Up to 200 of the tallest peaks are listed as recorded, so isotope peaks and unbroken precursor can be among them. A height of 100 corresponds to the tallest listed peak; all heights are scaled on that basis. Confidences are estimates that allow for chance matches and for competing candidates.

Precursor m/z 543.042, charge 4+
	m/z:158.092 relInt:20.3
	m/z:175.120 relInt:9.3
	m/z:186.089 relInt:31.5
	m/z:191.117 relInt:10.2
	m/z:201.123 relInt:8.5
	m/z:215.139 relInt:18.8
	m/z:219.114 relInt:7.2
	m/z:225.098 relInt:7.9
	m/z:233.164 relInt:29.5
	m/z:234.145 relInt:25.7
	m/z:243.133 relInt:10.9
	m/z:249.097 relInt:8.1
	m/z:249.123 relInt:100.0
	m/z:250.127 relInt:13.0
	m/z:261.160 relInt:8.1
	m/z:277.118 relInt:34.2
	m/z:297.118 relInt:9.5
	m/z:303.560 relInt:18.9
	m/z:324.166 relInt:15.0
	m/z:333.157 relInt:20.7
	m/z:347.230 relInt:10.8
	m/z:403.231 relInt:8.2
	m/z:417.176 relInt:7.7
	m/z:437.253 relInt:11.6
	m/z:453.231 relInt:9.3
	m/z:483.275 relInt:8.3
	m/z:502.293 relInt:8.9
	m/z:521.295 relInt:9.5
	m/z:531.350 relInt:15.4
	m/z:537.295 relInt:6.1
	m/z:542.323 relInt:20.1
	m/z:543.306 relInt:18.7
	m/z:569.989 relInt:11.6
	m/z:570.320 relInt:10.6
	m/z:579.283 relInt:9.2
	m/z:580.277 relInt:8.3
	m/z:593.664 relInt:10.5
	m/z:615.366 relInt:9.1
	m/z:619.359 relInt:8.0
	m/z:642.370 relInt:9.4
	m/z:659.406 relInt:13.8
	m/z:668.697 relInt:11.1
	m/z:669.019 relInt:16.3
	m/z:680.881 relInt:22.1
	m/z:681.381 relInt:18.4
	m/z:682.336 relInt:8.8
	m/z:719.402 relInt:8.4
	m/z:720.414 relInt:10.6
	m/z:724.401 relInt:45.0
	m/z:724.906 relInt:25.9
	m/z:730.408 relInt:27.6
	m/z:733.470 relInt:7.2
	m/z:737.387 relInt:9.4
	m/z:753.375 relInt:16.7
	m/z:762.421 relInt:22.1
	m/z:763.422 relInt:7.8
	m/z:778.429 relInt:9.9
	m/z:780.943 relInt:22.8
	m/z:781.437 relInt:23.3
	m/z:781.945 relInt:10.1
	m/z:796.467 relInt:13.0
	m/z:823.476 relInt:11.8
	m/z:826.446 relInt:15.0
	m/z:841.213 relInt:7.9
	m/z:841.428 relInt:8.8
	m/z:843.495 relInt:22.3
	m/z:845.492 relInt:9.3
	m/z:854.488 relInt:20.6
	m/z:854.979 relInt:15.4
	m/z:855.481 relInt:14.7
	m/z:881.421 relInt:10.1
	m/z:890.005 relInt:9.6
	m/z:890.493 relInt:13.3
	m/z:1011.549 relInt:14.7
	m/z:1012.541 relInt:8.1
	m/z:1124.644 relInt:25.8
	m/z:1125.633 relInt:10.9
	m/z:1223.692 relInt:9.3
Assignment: FENAFLSHVISQHQALLSK [99%]
Mods: none
Molecular formula: C99H153N27O28
Monoisotopic mass: 2168.1378 Da
Cleavages seen: 14 of 18
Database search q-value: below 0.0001
Organism: Bos taurus
Residues whose order the peaks leave open: F1-E2, S11-Q12, A15-L16, S18-K19
Explained peaks:
158.092 int NA-CO
186.089 int NA
191.117 int AF-CO
201.123 int LS
219.114 int AF
225.098 int SH
233.164 int FL-CO
234.145 y2
249.123 a2
250.127 a2+i
261.160 int FL
277.118 b2
324.166 int SHV
333.157 int NAF
347.230 y3
437.253 int LSHV
483.275 y13^3
531.350 y5
569.989 y15^3
570.320 y15^3+i
593.664 y16^3
642.370 y6-NH3
659.406 y6
680.881 y12^2
681.381 y12^2+i
724.401 y13^2
724.906 y13^2+i
780.943 y14^2
796.467 y7
854.488 y15^2
890.005 y16^2
1011.549 y9
1124.644 y10
1223.692 y11

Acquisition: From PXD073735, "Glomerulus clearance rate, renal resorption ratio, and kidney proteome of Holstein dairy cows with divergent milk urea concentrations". Organism of origin: Bos taurus. Sample details: strain: German Holstein; material: kidney cortex and medulla; medium: total mixed ration, 15% crude protein. Protein cleavage by trypsin. Instrument | Q Exactive HF.